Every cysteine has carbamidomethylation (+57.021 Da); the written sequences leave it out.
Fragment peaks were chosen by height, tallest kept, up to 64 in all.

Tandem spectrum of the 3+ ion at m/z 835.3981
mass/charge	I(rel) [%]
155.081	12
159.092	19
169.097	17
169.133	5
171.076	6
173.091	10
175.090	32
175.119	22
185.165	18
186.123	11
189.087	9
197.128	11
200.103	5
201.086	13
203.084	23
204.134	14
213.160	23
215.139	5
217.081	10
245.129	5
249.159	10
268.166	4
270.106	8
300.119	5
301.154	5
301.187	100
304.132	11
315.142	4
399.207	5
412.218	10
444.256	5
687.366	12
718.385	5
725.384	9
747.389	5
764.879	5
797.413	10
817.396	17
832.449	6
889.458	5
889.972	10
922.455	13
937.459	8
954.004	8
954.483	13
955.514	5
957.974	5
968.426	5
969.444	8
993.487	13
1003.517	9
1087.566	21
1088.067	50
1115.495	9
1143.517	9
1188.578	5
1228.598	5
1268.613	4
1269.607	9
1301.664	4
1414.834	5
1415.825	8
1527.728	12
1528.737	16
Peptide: AMTSEAAWQLFSDHEIGSLEPGK
Confidence in the match: high, 90%
Molecular formula: C110H166N28O37S
Theoretical neutral mass: 2503.1689 Da
Precursor mass error: +1.4 ppm
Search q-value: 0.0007
Protein match: Amidohydrolase domain protein (SPOA0316, Q5LKR5)
Residues: 492-514
Taxon: Ruegeria pomeroyi
Observed mass: 2503.172 Da
Order taken from the database: A1-M2, S4-Q9, L10-F11, S12-I16, G17-E20, G22-K23
Fragment annotation: 301.187 is y3 | 175.090 is a2 | 203.084 is b2 | 159.092 is imm(W) | 204.134 is y2 | 687.366 is y7 | 304.132 is b3 | 186.123 is y2-H2O | 412.218 is y4-H2O | 764.879 is y14++ | 1268.613 is y12

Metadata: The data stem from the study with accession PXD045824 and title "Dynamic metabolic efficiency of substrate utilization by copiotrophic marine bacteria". The study covers Alteromonas macleodii and Ruegeria pomeroyi DSS-3. Experimental condition: strain: DSS-3; material: cells; medium: acetate. The enzyme used for digestion was trypsin. Data were collected on Orbitrap Fusion.